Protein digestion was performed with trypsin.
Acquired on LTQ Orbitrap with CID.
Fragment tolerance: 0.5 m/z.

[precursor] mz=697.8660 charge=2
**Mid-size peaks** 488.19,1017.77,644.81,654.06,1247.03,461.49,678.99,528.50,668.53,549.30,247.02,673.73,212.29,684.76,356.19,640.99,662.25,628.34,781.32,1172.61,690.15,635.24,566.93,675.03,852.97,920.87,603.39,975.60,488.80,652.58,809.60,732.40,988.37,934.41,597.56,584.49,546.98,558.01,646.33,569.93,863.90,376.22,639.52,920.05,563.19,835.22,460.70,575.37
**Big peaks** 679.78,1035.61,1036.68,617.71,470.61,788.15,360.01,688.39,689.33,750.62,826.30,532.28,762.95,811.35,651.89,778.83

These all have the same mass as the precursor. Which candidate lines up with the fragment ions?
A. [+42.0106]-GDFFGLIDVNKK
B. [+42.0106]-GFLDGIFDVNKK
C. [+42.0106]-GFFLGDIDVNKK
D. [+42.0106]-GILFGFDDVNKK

Result: B, [+42.0106]-GFLDGIFDVNKK. Looking at matched b and y ions, we get 3 for A, 10 for B, 4 for C and 4 for D.

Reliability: confident
Assignments: 247.02 (b_2+), 360.01 (b_3+), 488.19 (y_4+), 532.28 (b_5+), 603.39 (y_5+), 688.39 (p-H2O++), 732.40 (y_6-H2O+), 750.62 (y_6+), 988.37 (b_9-H2O+), 1035.61 (y_9+)